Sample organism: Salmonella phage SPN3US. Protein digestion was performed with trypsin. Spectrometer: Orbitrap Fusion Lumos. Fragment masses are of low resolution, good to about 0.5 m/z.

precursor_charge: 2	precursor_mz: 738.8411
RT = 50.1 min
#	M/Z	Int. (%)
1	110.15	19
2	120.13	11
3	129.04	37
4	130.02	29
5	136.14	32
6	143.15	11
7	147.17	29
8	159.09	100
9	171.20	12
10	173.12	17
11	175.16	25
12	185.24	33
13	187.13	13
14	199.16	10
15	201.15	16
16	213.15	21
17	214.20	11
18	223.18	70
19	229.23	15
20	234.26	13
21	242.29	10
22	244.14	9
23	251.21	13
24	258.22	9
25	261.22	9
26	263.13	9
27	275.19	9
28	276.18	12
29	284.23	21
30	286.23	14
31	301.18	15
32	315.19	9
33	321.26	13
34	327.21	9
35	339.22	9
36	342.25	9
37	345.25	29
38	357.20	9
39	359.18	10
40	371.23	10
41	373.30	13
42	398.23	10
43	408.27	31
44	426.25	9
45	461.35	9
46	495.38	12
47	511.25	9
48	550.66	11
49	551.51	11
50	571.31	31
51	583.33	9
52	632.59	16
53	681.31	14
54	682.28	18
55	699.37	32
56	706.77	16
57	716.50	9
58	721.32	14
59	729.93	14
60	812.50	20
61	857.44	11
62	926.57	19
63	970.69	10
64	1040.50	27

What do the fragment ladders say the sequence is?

Precursor: m/z 738.8411; charge: 2+; neutral mass: 1475.668 Da.

Stepping through the y ions from the C-terminus, beginning from water plus a proton (19.018):
y1 147.17: +128.15 = K/Q
y2 234.26: +87.09 = S
y3 321.26: +87.00 = S
y4 408.27: +87.01 = S
y5 571.31: +163.04 = Y
y6 699.37: +128.06 = K/Q
y7 812.50: +113.13 = L/I
y8 926.57: +114.07 = N
y9 1040.50: +113.93 = N
Subtracting the last y ion from MH+: 436.17 = a gap, not read here

Together the steps give [436.17]NNL(K/Q)YSSS(K/Q), with each open stretch written as its mass. Leu and Ile weigh the same, so both are written L.

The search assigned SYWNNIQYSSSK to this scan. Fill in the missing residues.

SYW accounts for the 436.17 gap (calc. 436.175).
Calculated mass 1475.668 Da; observed 1475.668 Da.

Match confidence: secure
Marked peaks:
y1-H2O: 129.04
Y immonium: 136.14
y1: 147.17
W immonium: 159.09
a2: 223.18
y2: 234.26
b2: 251.21
y3: 321.26
y4: 408.27
y5: 571.31
y6: 699.37
parent-H2O++: 729.93
y7: 812.50
y8: 926.57
y9: 1040.50